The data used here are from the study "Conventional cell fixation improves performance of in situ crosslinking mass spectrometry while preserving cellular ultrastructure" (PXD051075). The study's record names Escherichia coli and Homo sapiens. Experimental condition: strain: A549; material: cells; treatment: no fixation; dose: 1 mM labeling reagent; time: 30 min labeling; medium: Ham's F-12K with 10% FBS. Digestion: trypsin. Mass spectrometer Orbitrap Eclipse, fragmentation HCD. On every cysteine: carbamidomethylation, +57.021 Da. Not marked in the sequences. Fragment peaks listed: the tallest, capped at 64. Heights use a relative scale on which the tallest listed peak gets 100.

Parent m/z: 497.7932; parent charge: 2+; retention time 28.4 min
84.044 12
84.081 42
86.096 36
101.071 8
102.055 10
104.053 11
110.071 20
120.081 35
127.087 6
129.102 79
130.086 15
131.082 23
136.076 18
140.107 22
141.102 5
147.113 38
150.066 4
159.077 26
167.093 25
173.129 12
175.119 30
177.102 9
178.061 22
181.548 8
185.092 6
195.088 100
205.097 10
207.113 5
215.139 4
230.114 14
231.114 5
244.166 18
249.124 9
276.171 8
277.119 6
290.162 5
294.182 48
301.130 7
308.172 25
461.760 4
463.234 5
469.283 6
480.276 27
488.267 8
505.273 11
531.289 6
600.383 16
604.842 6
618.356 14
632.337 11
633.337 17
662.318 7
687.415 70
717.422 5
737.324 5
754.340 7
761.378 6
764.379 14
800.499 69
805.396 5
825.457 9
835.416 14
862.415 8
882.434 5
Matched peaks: 195.088 is b2, 687.415 is y6, 800.499 is y7, 86.096 is L/I immonium, 175.119 is y1, 308.172 is b3, 167.093 is a2, 110.071 is H immonium, 600.383 is y5, 469.283 is y8++, 290.162 is b3-H2O
Peptide candidates:
#1 GHLSGLAK(prop)R | 0.90
Modified residues: propionylation on K8 | Calculated mass: 993.5720 Da | Share of listed intensity explained: 35% | Backbone bonds with an ion: 5 of 8 | Protein: Plectin (PLEC, Q15149) | Protein positions: 916-924 | Organism: Homo sapiens | Precursor neutral mass: 993.572 Da | Residues whose order the peaks leave open: G5-K8